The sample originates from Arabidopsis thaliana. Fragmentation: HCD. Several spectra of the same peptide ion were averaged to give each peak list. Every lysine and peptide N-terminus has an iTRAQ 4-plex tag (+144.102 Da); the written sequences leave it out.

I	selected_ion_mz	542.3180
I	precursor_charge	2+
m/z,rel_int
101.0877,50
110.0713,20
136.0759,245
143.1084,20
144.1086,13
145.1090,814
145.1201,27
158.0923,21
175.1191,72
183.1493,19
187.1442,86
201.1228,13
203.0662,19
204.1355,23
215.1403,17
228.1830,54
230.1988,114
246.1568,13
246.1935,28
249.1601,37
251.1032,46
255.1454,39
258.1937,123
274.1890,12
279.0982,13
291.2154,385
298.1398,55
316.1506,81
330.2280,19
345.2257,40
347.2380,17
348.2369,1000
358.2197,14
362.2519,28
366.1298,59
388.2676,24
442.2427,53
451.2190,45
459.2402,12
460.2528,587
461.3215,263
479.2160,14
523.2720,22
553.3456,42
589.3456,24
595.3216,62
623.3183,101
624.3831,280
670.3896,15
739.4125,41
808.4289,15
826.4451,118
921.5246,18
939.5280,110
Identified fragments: 136.0759 = immonium Y; 145.1090 = tag ion; 203.0662 = int. SD; 230.1988 = a1; 251.1032 = int. DY-CO; 258.1937 = b1; 274.1890 = y1-NH3; 279.0982 = int. DY; 291.2154 = y1; 330.2280 = y2-H2O; 345.2257 = b2; 348.2369 = y2; 366.1298 = int. SDY; 442.2427 = b3-H2O; 460.2528 = b3; 461.3215 = y3; 479.2160 = int. SDYI; 595.3216 = a4; 623.3183 = b4; 624.3831 = y4; 739.4125 = y5; 808.4289 = y6-H2O; 826.4451 = y6
Putative peptide: LSDYIGK (99%)
Modified residues: only the fixed ones
Calculated mass: 1082.6215 Da
Source protein: 2-Cys peroxiredoxin BAS1, chloroplastic (BAS1, Q96291)
Order not shown by the fragments: none